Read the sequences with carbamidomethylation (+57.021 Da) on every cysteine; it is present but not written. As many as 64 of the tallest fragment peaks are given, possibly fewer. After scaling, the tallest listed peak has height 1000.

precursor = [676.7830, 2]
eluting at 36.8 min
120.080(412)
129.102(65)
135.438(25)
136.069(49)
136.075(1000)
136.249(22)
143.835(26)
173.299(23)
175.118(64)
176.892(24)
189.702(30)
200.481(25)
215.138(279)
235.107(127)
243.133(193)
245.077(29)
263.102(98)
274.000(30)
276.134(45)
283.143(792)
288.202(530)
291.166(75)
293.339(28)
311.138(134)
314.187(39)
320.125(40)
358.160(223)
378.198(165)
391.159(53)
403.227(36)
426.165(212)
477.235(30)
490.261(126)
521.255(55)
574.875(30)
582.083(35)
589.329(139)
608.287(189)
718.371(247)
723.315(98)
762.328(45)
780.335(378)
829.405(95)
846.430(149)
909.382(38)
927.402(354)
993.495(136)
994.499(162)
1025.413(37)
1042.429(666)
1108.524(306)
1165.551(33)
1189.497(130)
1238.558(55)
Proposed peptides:
1. YFDFGDSE(+14.02)SGSK (0.90)
Calculated monoisotopic mass: 1351.5568 Da
Matched intensity: 60%
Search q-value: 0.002
Source protein: GldJ (gldJ, A5FJM9)
Location: 458-469
Species: Flavobacterium johnsoniae
Observed mass: 1351.551 Da
Residues the ladder does not order: G10-K12
Marked peaks: 120.080: immonium F | 129.102: y1-H2O | 136.075: immonium Y | 235.107: int. FD-CO | 263.102: int. FD | 283.143: a2 | 291.166: y3 | 311.138: b2 | 320.125: int. DFG | 378.198: y4 | 426.165: b3 | 521.255: y5 | 608.287: y6 | 723.315: y7 | 762.328: y8-H2O | 780.335: y8 | 927.402: y9 | 1042.429: y10 | 1189.497: y11

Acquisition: Species of origin: Flavobacterium johnsoniae UW101. Sample details: strain: UW101; extract: SDS-PAGE gel bands, trypsin digest. The digestion used trypsin. Data acquired on Orbitrap Fusion Lumos.